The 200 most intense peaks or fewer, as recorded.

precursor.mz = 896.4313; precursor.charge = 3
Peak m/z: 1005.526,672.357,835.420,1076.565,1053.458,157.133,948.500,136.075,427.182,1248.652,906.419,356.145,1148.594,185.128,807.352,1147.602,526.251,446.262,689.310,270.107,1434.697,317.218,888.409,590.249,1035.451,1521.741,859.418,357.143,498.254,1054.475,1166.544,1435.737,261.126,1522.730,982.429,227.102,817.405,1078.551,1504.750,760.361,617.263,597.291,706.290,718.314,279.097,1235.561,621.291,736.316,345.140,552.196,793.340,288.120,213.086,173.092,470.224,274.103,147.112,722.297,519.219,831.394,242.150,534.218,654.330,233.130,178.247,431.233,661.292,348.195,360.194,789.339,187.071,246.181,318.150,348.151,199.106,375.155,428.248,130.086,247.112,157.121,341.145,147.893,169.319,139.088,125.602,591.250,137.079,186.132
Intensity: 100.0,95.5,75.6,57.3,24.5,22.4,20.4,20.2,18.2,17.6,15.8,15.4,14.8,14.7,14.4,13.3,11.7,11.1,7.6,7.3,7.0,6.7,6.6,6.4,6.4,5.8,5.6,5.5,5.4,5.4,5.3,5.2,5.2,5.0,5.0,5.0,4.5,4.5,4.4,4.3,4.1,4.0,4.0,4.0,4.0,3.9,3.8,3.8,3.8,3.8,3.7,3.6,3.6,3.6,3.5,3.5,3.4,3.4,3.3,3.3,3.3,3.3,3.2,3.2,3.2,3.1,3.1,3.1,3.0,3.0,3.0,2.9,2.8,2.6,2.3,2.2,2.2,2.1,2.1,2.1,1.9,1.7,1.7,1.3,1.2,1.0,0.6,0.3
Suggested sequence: AIYDGTDAVM[+15.9949]LSGETAAGLYPEEAVK
Assignment confidence: very strong
Alternative assignments: -
Mods: oxidation on M10
Formula: C117H183N27O43S
Calculated monoisotopic mass: 2686.2684 Da
Share of listed intensity explained: 83%
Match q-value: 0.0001
Protein match: Pyruvate kinase (pyk, Q99TG5)
Organism: Staphylococcus aureus
Fragment matches:
130.086  y1-NH3
136.075  immonium Y
137.079  immonium Y isotope
147.112  y1
157.133  a2
173.092  int. TA
185.128  b2
186.132  b2 isotope
187.071  int. DA
199.106  int. PE-CO
227.102  int. PE
233.130  int. M[+15.9949]L-CO
242.150  int. AGL
246.181  y2
247.112  int. VM[+15.9949]
261.126  int. M[+15.9949]L
270.107  int. TDA-H2O
274.103  int. DGT
279.097  int. YD
288.120  int. TDA
317.218  y3
318.150  int. AVM[+15.9949]
345.140  int. GTDA
348.195  b3
356.145  int. PEE
360.194  int. VM[+15.9949]L
427.182  int. PEEA
428.248  y4-H2O
431.233  int. AVM[+15.9949]L
446.262  y4
526.251  int. PEEAV
621.291  b6
672.357  y6
718.314  b7-H2O
736.316  b7
789.339  b8-H2O
807.352  b8
817.405  y7-H2O
835.420  y7
888.409  b9-H2O
906.419  b9
948.500  y8
1005.526  y9
1035.451  b10-H2O
1053.458  b10
1076.565  y10
1147.602  y11
1166.544  b11
1235.561  b12-H2O
1248.652  y12
1434.697  y14
1521.741  y15

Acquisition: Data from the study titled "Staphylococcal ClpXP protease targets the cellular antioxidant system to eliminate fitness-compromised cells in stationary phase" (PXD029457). Taxonomy: Staphylococcus aureus. Protein cleavage by trypsin. MS/MS acquired on Orbitrap Fusion Lumos.